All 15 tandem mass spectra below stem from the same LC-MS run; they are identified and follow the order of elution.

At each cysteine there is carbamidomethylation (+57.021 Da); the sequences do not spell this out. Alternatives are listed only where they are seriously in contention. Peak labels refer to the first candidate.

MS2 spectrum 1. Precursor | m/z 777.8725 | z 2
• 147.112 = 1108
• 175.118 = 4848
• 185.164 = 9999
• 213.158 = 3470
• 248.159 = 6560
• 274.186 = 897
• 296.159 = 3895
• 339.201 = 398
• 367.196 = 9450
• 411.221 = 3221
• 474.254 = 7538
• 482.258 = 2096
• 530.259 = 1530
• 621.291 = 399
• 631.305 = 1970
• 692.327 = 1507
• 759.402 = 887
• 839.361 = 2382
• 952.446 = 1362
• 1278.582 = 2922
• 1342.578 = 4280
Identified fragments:
147.112  y1
248.159  y2
474.254  y4
621.291  y5
692.327  y6
839.361  y7
952.446  y8
1342.578  y12
213.158  b2
1278.582  y12-CH4SO
185.164  a2
Peptide matches:
1. IVDSSTLM[Oxidation]AM[Oxidation]PETK (prob. 99%)

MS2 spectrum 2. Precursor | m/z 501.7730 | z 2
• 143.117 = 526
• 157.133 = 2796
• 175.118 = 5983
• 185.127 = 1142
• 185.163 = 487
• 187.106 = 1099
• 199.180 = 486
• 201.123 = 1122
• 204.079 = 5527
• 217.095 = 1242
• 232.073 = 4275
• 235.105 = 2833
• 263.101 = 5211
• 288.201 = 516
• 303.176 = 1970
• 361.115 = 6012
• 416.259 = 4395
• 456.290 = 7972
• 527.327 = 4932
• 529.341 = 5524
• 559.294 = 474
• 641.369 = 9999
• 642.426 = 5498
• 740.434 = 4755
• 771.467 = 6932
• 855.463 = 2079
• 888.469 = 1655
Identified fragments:
175.118  y1
303.176  y3
416.259  y4
529.341  y5
642.426  y6
771.467  y7
232.073  b2
361.115  b3
204.079  a2
157.133  internal LA-CO
185.127  internal LA
Peptide matches:
1. CAELLLAGR (prob. 99%)

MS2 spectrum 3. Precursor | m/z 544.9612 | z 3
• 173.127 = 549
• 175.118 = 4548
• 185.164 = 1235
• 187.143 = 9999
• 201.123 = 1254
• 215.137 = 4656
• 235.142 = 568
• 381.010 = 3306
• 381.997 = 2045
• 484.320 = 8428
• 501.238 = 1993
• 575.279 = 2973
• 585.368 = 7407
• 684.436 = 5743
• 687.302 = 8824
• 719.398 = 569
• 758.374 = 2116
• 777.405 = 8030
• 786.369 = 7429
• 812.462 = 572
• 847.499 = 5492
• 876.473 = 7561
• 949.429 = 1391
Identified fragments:
175.118  y1
484.320  y4
585.368  y5
684.436  y6
847.499  y7
501.238  b5
687.302  b7
786.369  b8
949.429  b9
575.279  b11^2+
758.374  a8
173.127  internal VT-CO
201.123  internal VT
Peptide matches:
1. RASADEGVYVTPLVR (prob. 99%)

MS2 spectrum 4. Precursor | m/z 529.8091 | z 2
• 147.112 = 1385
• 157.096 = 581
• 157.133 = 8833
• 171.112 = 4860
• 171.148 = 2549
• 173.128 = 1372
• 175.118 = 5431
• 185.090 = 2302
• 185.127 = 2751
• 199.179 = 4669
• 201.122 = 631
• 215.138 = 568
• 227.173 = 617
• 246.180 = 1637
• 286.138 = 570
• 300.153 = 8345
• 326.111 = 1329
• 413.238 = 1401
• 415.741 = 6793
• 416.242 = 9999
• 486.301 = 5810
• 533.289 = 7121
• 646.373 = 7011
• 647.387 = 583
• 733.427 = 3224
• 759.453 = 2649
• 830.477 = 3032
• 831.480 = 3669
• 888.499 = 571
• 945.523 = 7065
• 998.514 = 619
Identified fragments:
147.112  y1
246.180  y2
533.289  y5
646.373  y6
759.453  y7
888.499  y8
945.523  y9
171.112  b2
300.153  b3
413.238  b4
Peptide matches:
1. LGELLGTEVK (prob. 99%)

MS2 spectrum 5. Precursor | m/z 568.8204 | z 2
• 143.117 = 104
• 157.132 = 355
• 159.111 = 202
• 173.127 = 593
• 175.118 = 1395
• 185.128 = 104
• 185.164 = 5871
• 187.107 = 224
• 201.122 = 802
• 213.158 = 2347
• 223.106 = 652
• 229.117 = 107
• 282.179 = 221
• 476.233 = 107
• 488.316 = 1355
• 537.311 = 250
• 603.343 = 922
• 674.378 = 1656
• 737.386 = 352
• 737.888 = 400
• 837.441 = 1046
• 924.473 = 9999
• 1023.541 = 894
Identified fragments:
175.118  y1
488.316  y4
603.343  y5
674.378  y6
837.441  y7
924.473  y8
1023.541  y9
213.158  b2
282.179  b3-H2O
185.164  a2
159.111  internal VS-CO
173.127  internal TV-CO
187.107  internal VS
201.122  internal TV
229.117  internal DL
Peptide matches:
1. IVSYADLTVR (prob. 99%)

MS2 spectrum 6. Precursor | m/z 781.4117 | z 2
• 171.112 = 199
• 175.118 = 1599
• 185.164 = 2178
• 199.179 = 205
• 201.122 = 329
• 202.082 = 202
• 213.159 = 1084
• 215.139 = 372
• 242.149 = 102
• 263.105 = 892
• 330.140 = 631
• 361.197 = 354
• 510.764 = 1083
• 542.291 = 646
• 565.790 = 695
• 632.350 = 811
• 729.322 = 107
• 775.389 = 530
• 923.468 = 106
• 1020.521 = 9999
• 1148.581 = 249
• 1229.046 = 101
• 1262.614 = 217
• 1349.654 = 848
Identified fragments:
175.118  y1
361.197  y2
632.350  y5
923.468  y7
1020.521  y8
510.764  y8^2+
1148.581  y9
1262.614  y10
1349.654  y11
213.159  b2
542.291  b5
565.790  y9-H2O^2+
185.164  a2
202.082  internal SN
330.140  internal SNQ
Peptide matches:
1. LVSNQPQYSALWR (prob. 99%)

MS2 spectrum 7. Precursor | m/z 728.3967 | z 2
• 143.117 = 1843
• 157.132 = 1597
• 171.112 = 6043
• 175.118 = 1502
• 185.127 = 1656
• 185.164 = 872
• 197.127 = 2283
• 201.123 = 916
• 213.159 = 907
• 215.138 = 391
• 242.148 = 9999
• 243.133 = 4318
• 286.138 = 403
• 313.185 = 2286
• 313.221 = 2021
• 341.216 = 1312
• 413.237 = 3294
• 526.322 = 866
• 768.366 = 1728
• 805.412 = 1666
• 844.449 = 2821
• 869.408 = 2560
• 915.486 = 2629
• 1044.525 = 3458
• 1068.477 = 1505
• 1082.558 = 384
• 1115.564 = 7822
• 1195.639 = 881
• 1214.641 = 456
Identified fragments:
844.449  y8
915.486  y9
1044.525  y10
1115.564  y11
1214.641  y12
171.112  b2
242.148  b3
341.216  b4
1082.558  b12
1195.639  b13
243.133  y2-H2O
413.237  y4-H2O
143.117  a2
313.221  a4
313.185  internal AAVA
Peptide matches:
1. VAAVAEAAREGGLEL (prob. 99%)

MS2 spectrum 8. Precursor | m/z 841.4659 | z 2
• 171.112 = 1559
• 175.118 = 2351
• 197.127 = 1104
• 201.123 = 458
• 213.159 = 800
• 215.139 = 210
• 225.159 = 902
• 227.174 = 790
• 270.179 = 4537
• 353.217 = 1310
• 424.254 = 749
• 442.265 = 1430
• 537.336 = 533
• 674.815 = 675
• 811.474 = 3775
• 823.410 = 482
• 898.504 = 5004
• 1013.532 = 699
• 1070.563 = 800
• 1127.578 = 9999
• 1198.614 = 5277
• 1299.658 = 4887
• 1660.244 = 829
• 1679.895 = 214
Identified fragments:
175.118  y1
811.474  y8
898.504  y9
1013.532  y10
1070.563  y11
1127.578  y12
1198.614  y13
1299.658  y14
171.112  b2
270.179  b3
537.336  b6-H2O
197.127  internal LT-H2O
213.159  internal VL
215.139  internal LT
Peptide matches:
1. IGVLTAGGDSPGLNAAIR (prob. 99%)

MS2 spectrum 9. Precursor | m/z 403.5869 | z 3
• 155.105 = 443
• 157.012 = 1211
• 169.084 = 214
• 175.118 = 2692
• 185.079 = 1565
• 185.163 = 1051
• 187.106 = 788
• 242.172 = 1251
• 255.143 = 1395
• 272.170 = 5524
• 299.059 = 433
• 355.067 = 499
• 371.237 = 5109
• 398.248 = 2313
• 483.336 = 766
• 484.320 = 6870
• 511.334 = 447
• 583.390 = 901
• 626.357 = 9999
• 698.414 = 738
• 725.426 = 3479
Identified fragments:
175.118  y1
272.170  y2
371.237  y3
484.320  y4
583.390  y5
698.414  y6
398.248  b4
511.334  b5
626.357  b6
725.426  b7
255.143  y2-NH3
483.336  a5
Peptide matches:
1. ARGLIDVLVPR (prob. 99%)

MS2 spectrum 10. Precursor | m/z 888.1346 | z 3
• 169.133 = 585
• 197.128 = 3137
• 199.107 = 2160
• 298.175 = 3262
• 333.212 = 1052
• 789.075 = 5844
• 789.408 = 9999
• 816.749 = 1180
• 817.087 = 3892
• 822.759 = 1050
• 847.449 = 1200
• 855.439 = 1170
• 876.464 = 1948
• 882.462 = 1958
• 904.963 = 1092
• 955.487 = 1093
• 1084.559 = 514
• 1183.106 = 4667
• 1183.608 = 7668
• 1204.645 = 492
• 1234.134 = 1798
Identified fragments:
333.212  y3
876.464  y8
1204.645  y11
847.449  y15^2+
904.963  y16^2+
955.487  y17^2+
1183.106  y22^2+
789.075  y22^3+
822.759  y23^3+
197.128  b2
298.175  b3
1183.608  b12
169.133  a2
199.107  internal PT
789.408  y22^3+ isotope
Peptide matches:
1. VPTPTGSLTDLTFQAEKEVSVESVK (prob. 90%)

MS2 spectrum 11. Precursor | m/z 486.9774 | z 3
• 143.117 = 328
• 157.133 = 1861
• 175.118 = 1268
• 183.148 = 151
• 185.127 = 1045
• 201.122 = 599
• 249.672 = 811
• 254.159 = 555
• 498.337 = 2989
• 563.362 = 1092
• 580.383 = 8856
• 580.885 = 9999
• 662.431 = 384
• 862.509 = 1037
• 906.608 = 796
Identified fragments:
175.118  y1
498.337  y4
249.672  y4^2+
906.608  y8
580.383  y10^2+
185.127  b2
862.509  b8
157.133  a2
254.159  internal PR
563.362  internal PRPIV
662.431  internal PRPIVV
580.885  y10^2+ isotope
Peptide matches:
1. LADPRPIVVPILR (prob. 99%)

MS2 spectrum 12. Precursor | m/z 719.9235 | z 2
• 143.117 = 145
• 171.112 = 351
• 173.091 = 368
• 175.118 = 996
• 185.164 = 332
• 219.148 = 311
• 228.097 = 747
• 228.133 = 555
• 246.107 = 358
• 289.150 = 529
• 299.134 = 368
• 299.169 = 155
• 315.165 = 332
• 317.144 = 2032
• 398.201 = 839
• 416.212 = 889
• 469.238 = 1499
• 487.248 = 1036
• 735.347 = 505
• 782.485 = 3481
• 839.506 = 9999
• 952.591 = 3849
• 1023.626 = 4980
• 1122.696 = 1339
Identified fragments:
175.118  y1
782.485  y7
839.506  y8
952.591  y9
1023.626  y10
1122.696  y11
246.107  b3
317.144  b4
416.212  b5
487.248  b6
228.097  b3-H2O
299.134  b4-H2O
398.201  b5-H2O
469.238  b6-H2O
289.150  a4
143.117  internal AV-CO
171.112  internal AV
228.133  internal GAV
299.169  internal LQG
315.165  internal SGAV
Peptide matches:
1. TSGAVAIGPVLQGLR (prob. 99%)

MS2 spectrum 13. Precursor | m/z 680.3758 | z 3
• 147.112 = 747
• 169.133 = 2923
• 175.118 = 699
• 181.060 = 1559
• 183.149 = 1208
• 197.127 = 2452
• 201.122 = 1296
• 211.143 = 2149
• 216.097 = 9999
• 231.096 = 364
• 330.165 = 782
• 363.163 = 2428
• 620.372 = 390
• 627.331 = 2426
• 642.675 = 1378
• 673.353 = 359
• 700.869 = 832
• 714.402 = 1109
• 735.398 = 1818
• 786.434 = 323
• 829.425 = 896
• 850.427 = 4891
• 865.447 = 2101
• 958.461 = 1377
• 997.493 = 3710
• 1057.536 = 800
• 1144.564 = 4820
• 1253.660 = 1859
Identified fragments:
147.112  y1
714.402  y6
829.425  y7
958.461  y8
1057.536  y9
1253.660  y11
627.331  y11^2+
700.869  y12^2+
865.447  y15^2+
642.675  y17^3+
211.143  b2
786.434  b7
201.122  y2-NH3
183.149  a2
330.165  internal VTE
673.353  internal PVTEVF
Peptide matches:
1. IPVTEVFPVVEDGRWPAK (prob. 90%)

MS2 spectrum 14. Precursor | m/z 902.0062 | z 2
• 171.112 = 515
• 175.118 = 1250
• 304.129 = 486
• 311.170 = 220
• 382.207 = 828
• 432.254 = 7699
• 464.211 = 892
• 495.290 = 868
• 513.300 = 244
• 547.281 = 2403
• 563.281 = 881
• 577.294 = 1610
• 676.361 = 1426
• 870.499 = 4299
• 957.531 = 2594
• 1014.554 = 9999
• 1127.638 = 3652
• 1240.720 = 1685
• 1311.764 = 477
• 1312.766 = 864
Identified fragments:
175.118  y1
432.254  y4
547.281  y5
870.499  y8
957.531  y9
1014.554  y10
1127.638  y11
1240.720  y12
1311.764  y13
171.112  b2
563.281  b6
676.361  b7
Peptide matches:
1. VAYSAALLGSPLLDSAVR (prob. 99%)

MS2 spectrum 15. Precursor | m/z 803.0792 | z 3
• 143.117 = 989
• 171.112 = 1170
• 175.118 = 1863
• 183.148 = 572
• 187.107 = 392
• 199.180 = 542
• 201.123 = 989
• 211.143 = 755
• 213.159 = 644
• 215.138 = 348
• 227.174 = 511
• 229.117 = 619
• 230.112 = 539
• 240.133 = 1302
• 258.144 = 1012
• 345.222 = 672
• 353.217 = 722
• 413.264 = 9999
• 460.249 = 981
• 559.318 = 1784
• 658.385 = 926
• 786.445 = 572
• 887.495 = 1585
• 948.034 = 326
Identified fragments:
175.118  y1
345.222  y3
460.249  y4
559.318  y5
658.385  y6
786.445  y7
887.495  y8
171.112  b2
258.144  b3
240.133  b3-H2O
353.217  b4-H2O
143.117  a2
183.148  internal LP-CO
187.107  internal VS
201.123  internal SL
211.143  internal LP
230.112  internal TQ
Peptide matches:
1. AVSLPIFSAM[Oxidation]TGDDVTQVVDAVR (prob. 90%)

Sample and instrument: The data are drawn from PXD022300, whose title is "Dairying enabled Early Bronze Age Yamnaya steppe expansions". Proteins were digested with trypsin. The measurements were made on Q Exactive HF.